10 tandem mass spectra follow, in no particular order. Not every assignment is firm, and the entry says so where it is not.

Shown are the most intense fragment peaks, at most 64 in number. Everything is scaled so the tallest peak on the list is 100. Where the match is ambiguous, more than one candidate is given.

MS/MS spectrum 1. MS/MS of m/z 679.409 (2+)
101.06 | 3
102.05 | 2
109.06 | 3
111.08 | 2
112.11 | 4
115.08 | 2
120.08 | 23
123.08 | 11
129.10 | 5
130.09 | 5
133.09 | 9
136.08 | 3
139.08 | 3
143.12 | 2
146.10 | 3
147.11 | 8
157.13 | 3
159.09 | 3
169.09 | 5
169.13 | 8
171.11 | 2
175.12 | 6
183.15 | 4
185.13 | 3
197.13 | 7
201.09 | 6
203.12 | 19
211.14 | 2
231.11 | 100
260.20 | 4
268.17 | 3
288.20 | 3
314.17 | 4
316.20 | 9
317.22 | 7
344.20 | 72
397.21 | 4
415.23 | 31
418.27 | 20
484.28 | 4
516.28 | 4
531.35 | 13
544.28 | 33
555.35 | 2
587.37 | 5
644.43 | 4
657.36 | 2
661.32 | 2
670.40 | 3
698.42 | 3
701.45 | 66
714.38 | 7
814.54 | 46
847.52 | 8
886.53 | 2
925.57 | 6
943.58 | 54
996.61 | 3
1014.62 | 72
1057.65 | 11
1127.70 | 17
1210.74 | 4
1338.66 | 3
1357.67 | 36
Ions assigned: 102.05 imm. E; 120.08 imm. F; 129.10 y1-18; 130.09 y1-17; 143.12 internal-GL-28; 146.10 a1; 147.11 y1; 157.13 internal-LA-28; 171.11 internal-GL; 185.13 internal-LA; 201.09 internal-AE; 203.12 a2; 231.11 b2; 260.20 y2; 314.17 internal-LAE; 316.20 a3; 317.22 y3; 344.20 b3; 415.23 b4; 418.27 y4; 516.28 a5; 531.35 y5; 544.28 b5; 555.35 y11-18^2; 644.43 y6; 657.36 b6; 670.40 prec-18^2; 701.45 y7; 714.38 b7; 814.54 y8; 925.57 y9-18; 943.58 y9; 996.61 y10-18; 1014.62 y10; 1127.70 y11
Potential peptides:
- [Delta:H(2)C(2)]-FGLAELGIITGLK, probability 80%

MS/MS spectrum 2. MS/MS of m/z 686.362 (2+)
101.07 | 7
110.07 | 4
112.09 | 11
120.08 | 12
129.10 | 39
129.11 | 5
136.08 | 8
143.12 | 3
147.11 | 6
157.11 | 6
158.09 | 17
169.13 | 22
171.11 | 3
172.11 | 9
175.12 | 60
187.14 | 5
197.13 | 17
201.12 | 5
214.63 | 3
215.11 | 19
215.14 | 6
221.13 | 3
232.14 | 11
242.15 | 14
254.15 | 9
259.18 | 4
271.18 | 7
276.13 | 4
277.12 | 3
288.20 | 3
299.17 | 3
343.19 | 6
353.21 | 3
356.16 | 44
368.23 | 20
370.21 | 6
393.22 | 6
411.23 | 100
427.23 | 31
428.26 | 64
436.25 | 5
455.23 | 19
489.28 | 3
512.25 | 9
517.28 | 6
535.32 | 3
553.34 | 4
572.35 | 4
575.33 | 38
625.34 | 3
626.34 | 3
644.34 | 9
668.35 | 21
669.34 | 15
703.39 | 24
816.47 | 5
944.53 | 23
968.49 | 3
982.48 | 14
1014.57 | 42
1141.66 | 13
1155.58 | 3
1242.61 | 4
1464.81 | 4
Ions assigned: 101.07 imm. Q; 112.09 imm. R-17; 120.08 imm. F; 129.11 imm. R; 136.08 imm. Y; 157.11 y1-18; 158.09 y1-17; 175.12 y1; 215.11 y2-17; 232.14 y2; 1155.58 y10; 1242.61 y11
Potential peptides:
- KSGYFQVTDLGR as its M+1 isotope, probability 25%

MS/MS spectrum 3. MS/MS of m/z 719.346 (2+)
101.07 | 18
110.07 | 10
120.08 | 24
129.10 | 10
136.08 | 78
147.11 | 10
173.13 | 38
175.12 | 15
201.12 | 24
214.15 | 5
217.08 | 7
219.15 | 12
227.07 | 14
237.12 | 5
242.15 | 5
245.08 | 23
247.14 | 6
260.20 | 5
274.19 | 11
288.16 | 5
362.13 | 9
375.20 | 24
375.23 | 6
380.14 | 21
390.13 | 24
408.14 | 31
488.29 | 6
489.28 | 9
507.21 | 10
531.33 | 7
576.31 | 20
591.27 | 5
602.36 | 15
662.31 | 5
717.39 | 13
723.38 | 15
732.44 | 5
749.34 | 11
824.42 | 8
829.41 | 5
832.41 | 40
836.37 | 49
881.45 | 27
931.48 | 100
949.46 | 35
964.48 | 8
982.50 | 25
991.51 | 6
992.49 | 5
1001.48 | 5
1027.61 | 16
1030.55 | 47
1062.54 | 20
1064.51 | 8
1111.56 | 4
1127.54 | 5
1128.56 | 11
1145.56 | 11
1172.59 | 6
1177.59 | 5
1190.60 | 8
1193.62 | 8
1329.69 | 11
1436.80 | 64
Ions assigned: 136.08 imm. Y; 173.13 internal-LS-28; 175.12 y1; 201.12 internal-LS; 217.08 a2; 227.07 b2-18; 245.08 b2; 375.23 y3; 380.14 a3; 390.13 b3-18; 408.14 b3; 507.21 b4; 531.33 y5; 602.36 y6; 717.39 y7; 832.41 y8; 931.48 y9; 1030.55 y10; 1193.62 y11
Potential peptides:
- [Acetyl]-DSYVVDDAGVLSR, probability 75%

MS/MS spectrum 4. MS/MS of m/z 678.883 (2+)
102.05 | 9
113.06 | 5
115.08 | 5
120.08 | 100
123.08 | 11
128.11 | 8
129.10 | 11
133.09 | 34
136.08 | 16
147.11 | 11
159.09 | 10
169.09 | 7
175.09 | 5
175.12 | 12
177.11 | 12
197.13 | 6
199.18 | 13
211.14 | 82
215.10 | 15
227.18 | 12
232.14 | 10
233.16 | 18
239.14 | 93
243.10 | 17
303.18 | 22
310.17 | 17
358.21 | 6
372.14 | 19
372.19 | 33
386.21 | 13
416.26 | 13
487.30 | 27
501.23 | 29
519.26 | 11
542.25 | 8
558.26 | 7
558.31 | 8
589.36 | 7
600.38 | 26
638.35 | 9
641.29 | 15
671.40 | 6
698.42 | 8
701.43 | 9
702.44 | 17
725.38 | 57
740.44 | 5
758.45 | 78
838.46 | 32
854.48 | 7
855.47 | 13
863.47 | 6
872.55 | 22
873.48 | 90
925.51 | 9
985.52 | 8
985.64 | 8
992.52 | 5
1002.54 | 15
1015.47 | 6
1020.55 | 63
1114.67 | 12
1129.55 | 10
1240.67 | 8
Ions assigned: 102.05 imm. E; 129.10 y1-18; 147.11 y1; 215.10 a2; 243.10 b2; 372.14 b3; 542.25 b5; 589.36 y5; 702.44 y6; 872.55 y8; 985.64 y9; 1114.67 y10
Potential peptides:
- [Acetyl]-AEELGLLSLLEK, probability 35%

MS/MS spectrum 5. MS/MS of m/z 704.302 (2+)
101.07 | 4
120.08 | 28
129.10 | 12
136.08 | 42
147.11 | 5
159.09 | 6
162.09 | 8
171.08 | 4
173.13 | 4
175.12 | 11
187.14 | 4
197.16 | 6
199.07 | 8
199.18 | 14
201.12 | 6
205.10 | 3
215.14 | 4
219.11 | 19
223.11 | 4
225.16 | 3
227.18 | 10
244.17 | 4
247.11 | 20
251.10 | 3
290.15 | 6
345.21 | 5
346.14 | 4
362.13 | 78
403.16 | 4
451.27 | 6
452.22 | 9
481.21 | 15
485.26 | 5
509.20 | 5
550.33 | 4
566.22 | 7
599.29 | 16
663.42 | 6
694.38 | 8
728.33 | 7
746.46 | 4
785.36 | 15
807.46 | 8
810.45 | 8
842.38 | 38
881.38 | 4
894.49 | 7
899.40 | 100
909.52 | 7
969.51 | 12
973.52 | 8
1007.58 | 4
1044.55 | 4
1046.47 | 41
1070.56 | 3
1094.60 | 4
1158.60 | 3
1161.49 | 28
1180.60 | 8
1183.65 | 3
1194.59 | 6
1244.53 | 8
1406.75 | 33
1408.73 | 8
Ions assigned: 120.08 imm. F; 136.08 imm. Y; 162.09 a1; 175.12 y1; 205.10 internal-FG; 219.11 a2; 247.11 b2; 362.13 b3; 452.22 y4; 481.21 a4; 509.20 b4; 566.22 b5; 599.29 y5; 728.33 y6; 785.36 y7; 842.38 y8; 899.40 y9; 1046.47 y10; 1161.49 y11
Potential peptides:
- [Delta:H(2)C(2)]-YGDFGGGEFGGYR, probability 70%

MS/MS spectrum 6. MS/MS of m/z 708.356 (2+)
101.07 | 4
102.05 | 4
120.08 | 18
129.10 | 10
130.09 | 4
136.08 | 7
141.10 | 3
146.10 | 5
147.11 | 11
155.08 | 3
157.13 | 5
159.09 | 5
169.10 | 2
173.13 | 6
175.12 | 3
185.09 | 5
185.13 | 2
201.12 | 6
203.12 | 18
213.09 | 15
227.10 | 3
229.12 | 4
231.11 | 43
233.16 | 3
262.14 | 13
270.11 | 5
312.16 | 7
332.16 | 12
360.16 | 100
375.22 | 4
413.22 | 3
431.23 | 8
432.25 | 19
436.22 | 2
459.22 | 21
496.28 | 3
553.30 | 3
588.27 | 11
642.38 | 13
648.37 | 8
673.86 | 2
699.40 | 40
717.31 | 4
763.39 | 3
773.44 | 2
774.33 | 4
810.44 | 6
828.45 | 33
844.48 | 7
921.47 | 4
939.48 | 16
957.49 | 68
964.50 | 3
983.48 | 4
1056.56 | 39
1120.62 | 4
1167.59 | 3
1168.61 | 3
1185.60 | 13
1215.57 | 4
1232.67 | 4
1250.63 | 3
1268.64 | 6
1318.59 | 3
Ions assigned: 102.05 imm. E; 120.08 imm. F; 129.10 y1-18; 130.09 y1-17; 146.10 a1; 147.11 y1; 155.08 internal-GP; 201.12 internal-EV-28; 203.12 a2; 229.12 internal-EV; 231.11 b2; 262.14 y2; 332.16 a3; 360.16 b3; 375.22 y3; 431.23 a4; 432.25 y4; 459.22 b4; 496.28 internal-PLGLD; 588.27 b5; 642.38 y6; 699.40 y7; 717.31 b6; 774.33 b7; 810.44 y8-18; 828.45 y8; 939.48 y9-18; 957.49 y9; 1056.56 y10; 1167.59 y11-18; 1185.60 y11
Potential peptides:
- [Delta:H(2)C(2)]-FGEVEEGPLGLDK, probability 30%

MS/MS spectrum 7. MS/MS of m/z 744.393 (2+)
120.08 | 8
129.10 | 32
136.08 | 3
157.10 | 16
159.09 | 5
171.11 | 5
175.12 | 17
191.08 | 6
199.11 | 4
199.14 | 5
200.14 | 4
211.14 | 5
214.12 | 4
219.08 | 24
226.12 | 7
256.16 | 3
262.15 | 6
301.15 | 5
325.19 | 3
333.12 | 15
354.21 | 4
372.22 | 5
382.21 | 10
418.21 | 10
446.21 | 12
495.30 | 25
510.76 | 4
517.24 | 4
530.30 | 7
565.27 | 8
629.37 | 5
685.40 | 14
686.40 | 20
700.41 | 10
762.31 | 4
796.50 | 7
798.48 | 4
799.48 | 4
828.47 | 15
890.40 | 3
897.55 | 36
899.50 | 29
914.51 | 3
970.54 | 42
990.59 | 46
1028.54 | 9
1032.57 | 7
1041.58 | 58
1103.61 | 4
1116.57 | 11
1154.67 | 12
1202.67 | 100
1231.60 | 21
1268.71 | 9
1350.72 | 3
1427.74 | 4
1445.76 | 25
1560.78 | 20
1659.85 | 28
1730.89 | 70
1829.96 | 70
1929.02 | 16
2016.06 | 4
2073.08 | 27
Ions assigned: 175.12 y1; 191.08 a2; 214.12 internal-AAA; 219.08 b2; 256.16 internal-IAA; 333.12 b3; 382.21 b4-64; 418.21 a4; 446.21 b4; 517.24 b5; 530.30 y5; 629.37 y6; 700.41 y7; 828.47 y8; 899.50 y9; 970.54 y10; 1041.58 y11; 1154.67 y12; 1268.71 y13
Potential peptides:
- M[Oxidation]ANIAAAQAVANAVR as its M+1 isotope, probability 99%

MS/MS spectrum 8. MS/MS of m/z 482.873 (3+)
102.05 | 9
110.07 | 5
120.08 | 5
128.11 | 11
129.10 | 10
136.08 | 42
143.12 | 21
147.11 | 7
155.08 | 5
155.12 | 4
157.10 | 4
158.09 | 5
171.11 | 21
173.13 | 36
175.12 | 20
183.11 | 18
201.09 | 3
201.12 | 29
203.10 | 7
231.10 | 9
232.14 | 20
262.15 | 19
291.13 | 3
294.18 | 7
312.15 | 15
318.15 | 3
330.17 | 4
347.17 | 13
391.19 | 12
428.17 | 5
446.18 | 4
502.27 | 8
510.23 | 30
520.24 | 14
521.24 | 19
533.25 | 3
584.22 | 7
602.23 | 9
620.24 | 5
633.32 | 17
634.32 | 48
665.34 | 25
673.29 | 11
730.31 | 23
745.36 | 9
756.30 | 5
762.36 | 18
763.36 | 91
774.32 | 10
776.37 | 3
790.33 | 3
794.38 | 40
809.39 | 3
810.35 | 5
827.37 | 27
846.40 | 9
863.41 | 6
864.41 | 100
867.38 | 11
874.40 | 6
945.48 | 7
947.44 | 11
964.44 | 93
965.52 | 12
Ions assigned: 102.05 imm. E; 110.07 imm. H; 136.08 imm. Y; 158.09 y1-17; 175.12 y1; 232.14 y2; 318.15 internal-PGY; 347.17 y3; 428.17 b3-18; 446.18 b3; 510.23 y4; 602.23 b5-18; 620.24 b5; 673.29 y5; 730.31 y6; 756.30 b7-18; 774.32 b7; 827.37 y7
Potential peptides:
- [Acetyl]-EHHSSPGYYDGR, probability 65%

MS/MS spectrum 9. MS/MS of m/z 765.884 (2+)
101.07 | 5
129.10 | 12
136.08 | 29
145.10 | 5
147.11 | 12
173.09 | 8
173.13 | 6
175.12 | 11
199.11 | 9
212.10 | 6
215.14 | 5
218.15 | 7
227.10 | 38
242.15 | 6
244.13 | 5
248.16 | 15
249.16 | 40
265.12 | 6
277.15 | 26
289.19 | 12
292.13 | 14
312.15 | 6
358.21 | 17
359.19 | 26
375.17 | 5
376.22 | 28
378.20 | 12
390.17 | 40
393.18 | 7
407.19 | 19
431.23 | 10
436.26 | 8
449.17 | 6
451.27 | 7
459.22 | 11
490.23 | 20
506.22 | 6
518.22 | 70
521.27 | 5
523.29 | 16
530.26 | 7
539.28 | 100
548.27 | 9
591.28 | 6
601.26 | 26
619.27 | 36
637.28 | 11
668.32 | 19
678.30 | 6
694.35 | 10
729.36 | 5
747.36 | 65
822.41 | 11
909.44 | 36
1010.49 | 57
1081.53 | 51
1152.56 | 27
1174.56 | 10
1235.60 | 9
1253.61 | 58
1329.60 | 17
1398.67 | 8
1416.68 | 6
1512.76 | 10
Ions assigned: 101.07 imm. Q; 136.08 imm. Y; 175.12 y1; 244.13 internal-TAA; 249.16 a2; 277.15 b2; 378.20 b3; 407.19 internal-YTAA; 431.23 b4-18; 451.27 y3; 694.35 y5; 822.41 y6; 909.44 y7; 1010.49 y8; 1081.53 y9; 1152.56 y10; 1235.60 y11-18; 1253.61 y11; 1398.67 y12-18; 1416.68 y12
Potential peptides:
- IYTAATSQQDYLR as its M+1 isotope, probability 99%

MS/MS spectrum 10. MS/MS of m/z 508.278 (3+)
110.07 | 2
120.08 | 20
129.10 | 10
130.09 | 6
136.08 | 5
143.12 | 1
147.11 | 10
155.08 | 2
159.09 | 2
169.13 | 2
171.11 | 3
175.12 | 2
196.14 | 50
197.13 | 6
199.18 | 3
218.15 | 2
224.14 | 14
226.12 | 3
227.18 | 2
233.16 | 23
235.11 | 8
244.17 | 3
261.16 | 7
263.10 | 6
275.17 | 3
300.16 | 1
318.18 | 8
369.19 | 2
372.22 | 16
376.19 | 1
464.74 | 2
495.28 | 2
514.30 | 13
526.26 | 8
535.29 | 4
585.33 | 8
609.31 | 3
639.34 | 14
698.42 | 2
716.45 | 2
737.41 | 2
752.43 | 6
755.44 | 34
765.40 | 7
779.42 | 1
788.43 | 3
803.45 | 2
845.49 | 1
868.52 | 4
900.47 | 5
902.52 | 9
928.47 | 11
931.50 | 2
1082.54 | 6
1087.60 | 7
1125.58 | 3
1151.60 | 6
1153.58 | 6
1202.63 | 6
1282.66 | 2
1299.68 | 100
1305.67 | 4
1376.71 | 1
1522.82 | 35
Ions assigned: no assignments
Potential peptides: no reliable match

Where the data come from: Organism(s): Nicotiana benthamiana. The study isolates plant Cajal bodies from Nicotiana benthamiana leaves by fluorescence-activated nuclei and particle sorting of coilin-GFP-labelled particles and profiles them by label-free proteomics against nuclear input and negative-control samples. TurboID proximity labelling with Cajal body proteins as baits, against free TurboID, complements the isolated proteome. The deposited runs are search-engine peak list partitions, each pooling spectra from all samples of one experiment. Proteins were digested with trypsin. The software merged each recognised isotope cluster into one peak at charge 1.